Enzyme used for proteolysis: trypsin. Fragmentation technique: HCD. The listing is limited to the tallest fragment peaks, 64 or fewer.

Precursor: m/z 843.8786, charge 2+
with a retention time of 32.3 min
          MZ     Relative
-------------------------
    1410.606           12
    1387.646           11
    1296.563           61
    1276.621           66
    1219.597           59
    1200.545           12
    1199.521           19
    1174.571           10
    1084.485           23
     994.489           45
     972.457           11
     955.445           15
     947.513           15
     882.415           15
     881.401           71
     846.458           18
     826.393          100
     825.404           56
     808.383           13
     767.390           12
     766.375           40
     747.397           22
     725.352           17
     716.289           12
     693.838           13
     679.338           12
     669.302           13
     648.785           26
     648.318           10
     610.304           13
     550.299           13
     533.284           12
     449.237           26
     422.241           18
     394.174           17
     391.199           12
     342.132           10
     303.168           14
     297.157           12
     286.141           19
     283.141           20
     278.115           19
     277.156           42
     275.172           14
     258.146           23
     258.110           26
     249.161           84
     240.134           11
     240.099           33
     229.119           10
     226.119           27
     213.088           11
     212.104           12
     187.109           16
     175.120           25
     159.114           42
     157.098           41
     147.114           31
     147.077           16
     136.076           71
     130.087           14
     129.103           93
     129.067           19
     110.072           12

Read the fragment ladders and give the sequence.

The neutral mass calculated from the precursor m/z 843.8786 and charge 2+ is 1685.743 Da.

Starting from water plus a proton (19.018), the y series reads from the C-terminus:
y1 147.114: +128.096 = K
y2 275.172: +128.058 = Q
y4 449.237: +174.065 = a gap that may be A + C, or S + S (this step gives no order)
y6 725.352: +276.115 = a gap that may be E + F (this step gives no order)
y7 826.393: +101.041 = T
y8 955.445: +129.052 = E
y9 1084.485: +129.040 = E
y10 1199.521: +115.036 = D
y11 1296.563: +97.042 = P
y12 1410.606: +114.043 = N
Subtract the last y ion from the whole peptide (MH+): 276.14 = a gap that may be L/I + Y (this step gives no order)

b series | from N-terminus | start H+ (1.007):
b2 277.156: +276.149 = a gap that may be L/I + Y (this step gives no order)
b3 391.199: +114.043 = N

Putting the steps together: <276.149>NPDEET<276.115><174.065>QK. This is not a full sequence.

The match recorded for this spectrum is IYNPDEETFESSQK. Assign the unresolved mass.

- IY: calculated 276.147, observed 276.149
- FE: calculated 276.111, observed 276.115
- SS: calculated 174.064, observed 174.065
Total: 1685.742 Da calculated, 1685.743 Da from the precursor.

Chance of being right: 99%
Explained peaks: y1 = 147.11, y2 = 275.17, y4 = 449.24, y6 = 725.35, y7 = 826.39, y8 = 955.45, y9 = 1084.49, y10 = 1199.52, y11 = 1296.56, y11^2 = 648.79, y12 = 1410.61, b2 = 277.16, b3 = 391.20, y1-H2O = 129.10, y1-NH3 = 130.09, y2-NH3 = 258.15, y7-H2O = 808.38, a2 = 249.16, PDE internal = 342.13, imm. Y = 136.08